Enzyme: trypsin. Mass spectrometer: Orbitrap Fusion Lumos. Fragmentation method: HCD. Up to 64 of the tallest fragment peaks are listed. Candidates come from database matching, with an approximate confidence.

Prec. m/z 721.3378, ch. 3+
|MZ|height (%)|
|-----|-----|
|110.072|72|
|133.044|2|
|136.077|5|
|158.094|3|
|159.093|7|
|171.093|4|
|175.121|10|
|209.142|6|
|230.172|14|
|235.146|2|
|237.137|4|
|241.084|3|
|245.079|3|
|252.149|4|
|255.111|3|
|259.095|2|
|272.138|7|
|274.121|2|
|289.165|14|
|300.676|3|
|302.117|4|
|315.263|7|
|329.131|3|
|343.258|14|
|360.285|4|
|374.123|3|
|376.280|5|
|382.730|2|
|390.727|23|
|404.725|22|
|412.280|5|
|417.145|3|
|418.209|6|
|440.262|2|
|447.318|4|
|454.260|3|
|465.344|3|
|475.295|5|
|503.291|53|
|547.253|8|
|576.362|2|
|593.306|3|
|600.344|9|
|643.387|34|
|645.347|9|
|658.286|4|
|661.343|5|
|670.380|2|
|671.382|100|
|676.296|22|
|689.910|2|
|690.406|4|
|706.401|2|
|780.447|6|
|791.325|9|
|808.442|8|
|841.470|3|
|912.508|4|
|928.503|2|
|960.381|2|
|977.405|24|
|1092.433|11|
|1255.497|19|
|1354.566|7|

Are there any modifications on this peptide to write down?
Yes, as follows: a TMT 6/10/11-plex tag on the N-terminus and carbamidomethylation on C2.

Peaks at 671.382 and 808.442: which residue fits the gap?
Measured gap 137.060 versus residue mass 137.059: a match to histidine (H).

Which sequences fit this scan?
[TMT6plex]-IC[Carbamidomethyl]PAHVYDWDEEENR
Match confidence: 99%

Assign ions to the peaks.
H immonium	110.07
C(cam) immonium	133.04
Y immonium	136.08
y1-NH3	158.09
W immonium	159.09
y1	175.12
internal-HV-CO	209.14
cleaved tag	230.17
internal-HV	237.14
internal-EE-H2O	241.08
internal-DE	245.08
internal-EE	259.10
y2-NH3	272.14
internal-DW-CO	274.12
y2	289.17
internal-DW	302.12
a1	315.26
internal-C[Carbamidomethyl]PA	329.13
b1	343.26
internal-DEE	374.12
b5(2+)	404.73
internal-DWD	417.15
y3	418.21
b6(2+)	454.26
a2	475.30
b2	503.29
y4	547.25
b8(2+)	593.31
b3	600.34
a4	643.39
y5-H2O	658.29
b4	671.38
y5	676.30
a5	780.45
y6	791.33
b5	808.44
y7-NH3	960.38
y7	977.41
y8	1092.43
y9	1255.50
y10	1354.57

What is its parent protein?
Ferredoxin-like protein (Dhaf_2773, B8FX78), residues 39 to 53.

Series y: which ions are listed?
y1, y2, y3, y4, y5, y6, y7, y8, y9 and y10.

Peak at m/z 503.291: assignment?
mz=503.291; ion=b2; description=the first 2 residues (IC), charge 1+

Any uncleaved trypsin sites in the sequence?
No missed sites.